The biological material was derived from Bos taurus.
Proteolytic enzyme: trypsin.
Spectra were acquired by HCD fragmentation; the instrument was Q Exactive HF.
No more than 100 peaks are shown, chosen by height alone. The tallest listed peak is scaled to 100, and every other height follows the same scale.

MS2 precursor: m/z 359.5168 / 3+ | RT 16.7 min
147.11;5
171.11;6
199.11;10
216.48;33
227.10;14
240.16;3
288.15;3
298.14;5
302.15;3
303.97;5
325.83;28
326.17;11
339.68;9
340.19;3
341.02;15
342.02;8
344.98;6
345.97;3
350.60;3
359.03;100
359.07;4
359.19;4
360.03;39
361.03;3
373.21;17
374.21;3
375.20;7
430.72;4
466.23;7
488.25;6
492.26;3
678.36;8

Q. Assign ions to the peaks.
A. y1 +K (147.11), y3 +PE (373.21), y6 +PAH (678.36), y6(2+) (339.68), y7(2+) +A (375.20), y9(2+) +PE (488.25), y9(3+) (325.83), b2 +TP (199.11), y4-H2O (492.26), y8-H2O(2+) (430.72), a2 (171.11), internal PEAPA (466.23), y9(3+) isotope (326.17), y6(2+) isotope (340.19), y3 isotope (374.21)

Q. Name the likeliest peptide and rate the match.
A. {"TPEAPAHPEK": "99%"}